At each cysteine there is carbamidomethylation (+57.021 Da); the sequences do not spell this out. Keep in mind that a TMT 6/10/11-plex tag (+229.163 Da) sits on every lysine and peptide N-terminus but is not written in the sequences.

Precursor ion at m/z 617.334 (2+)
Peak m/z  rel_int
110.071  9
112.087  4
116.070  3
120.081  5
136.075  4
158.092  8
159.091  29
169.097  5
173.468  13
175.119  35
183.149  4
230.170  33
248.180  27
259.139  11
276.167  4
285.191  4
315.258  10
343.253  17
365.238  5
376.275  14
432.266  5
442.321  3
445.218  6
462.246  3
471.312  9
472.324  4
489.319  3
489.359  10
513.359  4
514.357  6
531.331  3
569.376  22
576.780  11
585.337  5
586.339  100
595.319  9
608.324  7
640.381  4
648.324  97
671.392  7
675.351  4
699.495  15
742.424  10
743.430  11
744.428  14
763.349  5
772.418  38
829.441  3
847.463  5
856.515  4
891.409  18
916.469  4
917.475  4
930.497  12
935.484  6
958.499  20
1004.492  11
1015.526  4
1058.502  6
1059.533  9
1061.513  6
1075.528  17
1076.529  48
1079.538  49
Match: LQDWWTR (99%)
Modified residues: only the fixed ones | Formula: C55[13C]4H85N14[15N]O14 | Monoisotopic mass: 1232.6505 Da | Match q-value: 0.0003 | Protein: 2-dehydropantoate 2-reductase (CTHT_0043150, G0SAQ8) | Residues: 220-226 | Precursor neutral mass: 1232.653 Da | Stretches of unproven order: none
Peak annotations:
m/z 112.087: imm. R-17
m/z 158.092: y1-17
m/z 159.091: imm. W
m/z 175.119: y1
m/z 230.170: cleaved tag
m/z 259.139: y2-17
m/z 276.167: y2
m/z 315.258: a1
m/z 343.253: b1
m/z 445.218: y3-17
m/z 462.246: y3
m/z 471.312: b2
m/z 586.339: b3
m/z 608.324: prec-18^2
m/z 648.324: y4
m/z 744.428: a4
m/z 763.349: y5
m/z 772.418: b4
m/z 891.409: y6
m/z 930.497: a5
m/z 958.499: b5

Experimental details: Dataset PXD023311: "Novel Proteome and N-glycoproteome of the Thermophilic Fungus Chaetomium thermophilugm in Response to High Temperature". The specimen is from Thermochaetoides thermophila. Conditions of this sample: strain: CGMCC 3.17990; material: mycelium; medium: CCM medium; time: 3 days growth; temperature: 30, 50 and 55 °C mixed in one TMT set; fraction: 1. Protein cleavage by trypsin. Peptides were fragmented with HCD and the spectra were recorded on Q Exactive Plus.